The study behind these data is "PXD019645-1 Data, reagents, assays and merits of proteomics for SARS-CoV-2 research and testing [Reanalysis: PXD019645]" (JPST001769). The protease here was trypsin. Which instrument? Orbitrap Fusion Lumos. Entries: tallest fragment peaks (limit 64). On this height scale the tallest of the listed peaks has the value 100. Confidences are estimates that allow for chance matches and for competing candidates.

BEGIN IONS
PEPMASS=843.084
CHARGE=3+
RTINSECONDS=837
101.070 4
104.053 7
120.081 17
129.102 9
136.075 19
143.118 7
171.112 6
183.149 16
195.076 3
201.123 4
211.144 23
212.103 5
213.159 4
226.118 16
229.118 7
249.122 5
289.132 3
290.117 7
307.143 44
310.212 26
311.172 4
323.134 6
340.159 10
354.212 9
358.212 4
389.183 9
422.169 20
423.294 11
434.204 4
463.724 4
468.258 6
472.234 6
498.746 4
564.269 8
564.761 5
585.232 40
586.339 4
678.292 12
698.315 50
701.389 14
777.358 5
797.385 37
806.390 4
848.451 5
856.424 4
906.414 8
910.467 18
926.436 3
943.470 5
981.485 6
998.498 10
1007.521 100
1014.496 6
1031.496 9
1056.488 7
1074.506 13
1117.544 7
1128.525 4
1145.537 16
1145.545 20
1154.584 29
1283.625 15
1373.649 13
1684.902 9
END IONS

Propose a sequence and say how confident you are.
NPQKPQYSMAVEFPLVLYDC[+57.0215]K [0.99]

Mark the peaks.
y2 +C[+57.0215]K = 307.143, y3 +D = 422.169, y4 +Y = 585.232, y5 +L = 698.315, y6 +V = 797.385, y7 +L = 910.467, y8 +P = 1007.521, y9 +F = 1154.584, y10 +E = 1283.625, b2 +NP = 212.103, b3 +Q = 340.159, b4 +K = 468.258, b7 +PQY = 856.424, b8^2 +S = 472.234, b9 +M = 1074.506, b10 +A = 1145.537, b12 +VE = 1373.649, y1-18 = 129.102, y2-18 = 289.132, y2-17 = 290.117, b2-17 = 195.076, b3-17 = 323.134, b4-17^2 = 226.118, b8-17 = 926.436, b8-17^2 = 463.724, b9-18 = 1056.488, b10-18^2 = 564.269, b10-17^2 = 564.761, a10 = 1117.544, int. AV-28 = 143.118, int. AV = 171.112, int. PL-28 = 183.149, int. VE-28 = 201.123, int. PL = 211.144, int. LV = 213.159, int. VE = 229.118, int. PLV = 310.212, int. PQK = 354.212, int. FPL = 358.212, int. PQY = 389.183, int. PLVL = 423.294, int. PQYSMA = 678.292, int. PLVLYD = 701.389, Q immonium = 101.070, M immonium = 104.053, F immonium = 120.081, Y immonium = 136.075

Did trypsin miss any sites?
It has none.

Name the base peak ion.
The signal at m/z 1007.521 is annotated y8: the last 8 residues (PLVLYDCK), charge 1+.

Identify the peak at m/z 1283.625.
Peak m/z 1283.625 -> y10: the last 10 residues (EFPLVLYDCK), charge 1+.

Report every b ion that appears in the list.
b2, b3, b4, b7, b8, b9, b10 and b12.